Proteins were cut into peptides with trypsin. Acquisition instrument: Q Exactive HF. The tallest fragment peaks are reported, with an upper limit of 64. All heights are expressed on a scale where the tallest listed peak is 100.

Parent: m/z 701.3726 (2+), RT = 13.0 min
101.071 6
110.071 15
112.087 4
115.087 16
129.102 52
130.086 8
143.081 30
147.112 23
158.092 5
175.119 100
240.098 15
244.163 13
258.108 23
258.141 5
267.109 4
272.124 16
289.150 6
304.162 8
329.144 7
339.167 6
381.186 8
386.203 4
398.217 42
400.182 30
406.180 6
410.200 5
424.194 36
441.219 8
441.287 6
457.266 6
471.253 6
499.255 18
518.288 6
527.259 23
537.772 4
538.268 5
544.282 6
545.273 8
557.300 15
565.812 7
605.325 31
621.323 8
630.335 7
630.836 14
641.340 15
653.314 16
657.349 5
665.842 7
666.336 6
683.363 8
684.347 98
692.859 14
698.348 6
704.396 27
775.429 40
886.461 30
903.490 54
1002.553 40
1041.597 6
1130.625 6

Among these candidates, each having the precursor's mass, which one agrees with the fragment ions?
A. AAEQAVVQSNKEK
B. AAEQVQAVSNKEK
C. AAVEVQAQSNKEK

B = AAEQVQAVSNKEK. Matching the b and y ions to the spectrum gives 11 for A, 16 for B and 6 for C.

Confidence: 99%
Peak assignments:
147.112  y1
518.288  y4
605.325  y5
704.396  y6
775.429  y7
903.490  y8
1002.553  y9
1130.625  y10
565.812  y10(2+)
630.335  y11(2+)
665.842  y12(2+)
143.081  b2
272.124  b3
400.182  b4
499.255  b5
698.348  b7
129.102  y1-H2O
130.086  y1-NH3
258.141  y2-H2O
886.461  y8-NH3
557.300  y10-NH3(2+)
621.323  y11-H2O(2+)
115.087  a2
471.253  a5
692.859  precursor-NH3(2+)
240.098  internal EQ-H2O
258.108  internal EQ
329.144  internal AEQ
386.203  internal QAVS
101.071  immonium Q